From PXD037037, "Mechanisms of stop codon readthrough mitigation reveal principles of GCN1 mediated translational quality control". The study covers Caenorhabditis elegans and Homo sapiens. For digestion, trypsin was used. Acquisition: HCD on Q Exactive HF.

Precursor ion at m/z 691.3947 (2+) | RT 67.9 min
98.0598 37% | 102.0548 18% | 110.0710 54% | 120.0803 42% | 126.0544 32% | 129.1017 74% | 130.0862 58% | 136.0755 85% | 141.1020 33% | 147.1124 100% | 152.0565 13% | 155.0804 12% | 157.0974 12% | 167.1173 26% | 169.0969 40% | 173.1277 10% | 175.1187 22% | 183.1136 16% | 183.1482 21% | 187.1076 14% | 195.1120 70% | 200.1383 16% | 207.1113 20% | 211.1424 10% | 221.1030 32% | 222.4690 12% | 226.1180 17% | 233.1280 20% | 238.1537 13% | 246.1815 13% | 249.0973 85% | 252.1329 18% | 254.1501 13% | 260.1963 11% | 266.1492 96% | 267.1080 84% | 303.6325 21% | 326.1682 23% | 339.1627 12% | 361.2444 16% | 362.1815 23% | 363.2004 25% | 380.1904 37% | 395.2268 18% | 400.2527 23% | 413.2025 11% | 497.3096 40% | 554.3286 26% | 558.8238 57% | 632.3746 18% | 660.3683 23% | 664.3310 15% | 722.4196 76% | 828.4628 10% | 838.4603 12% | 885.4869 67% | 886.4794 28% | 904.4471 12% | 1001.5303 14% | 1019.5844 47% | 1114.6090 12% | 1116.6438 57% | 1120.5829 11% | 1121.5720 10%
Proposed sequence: PPAPPSLPAGPPGVK [0.99]
PTMs: none | Molecular formula: C65H104N16O17 | Monoisotopic mass: 1380.7765 Da | Precursor mass error: -1.2 ppm | Share of listed intensity explained: 56% | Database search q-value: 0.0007 | Protein: Splicing factor 3A subunit 2 (SF3A2, Q15428) | Taxon: Homo sapiens | Order not shown by the fragments: P5-L7, P8-A9, P12-G13
Annotated peaks: 129.1017 = y1-H2O; 130.0862 = y1-NH3; 141.1020 = internal PA-CO; 147.1124 = y1; 155.0804 = internal GP; 157.0974 = internal GV; 167.1173 = a2; 169.0969 = internal PA; 183.1482 = internal LP-CO; 195.1120 = b2; 211.1424 = internal LP; 226.1180 = internal PAG; 238.1537 = a3; 246.1815 = y2; 252.1329 = internal GPP; 254.1501 = internal PGV; 266.1492 = b3; 363.2004 = b4; 395.2268 = internal PPSL; 400.2527 = y4; 497.3096 = y5; 554.3286 = y6; 558.8238 = y12++; 632.3746 = a7; 660.3683 = b7; 722.4196 = y8; 828.4628 = b9; 885.4869 = b10; 1019.5844 = y11; 1116.6438 = y12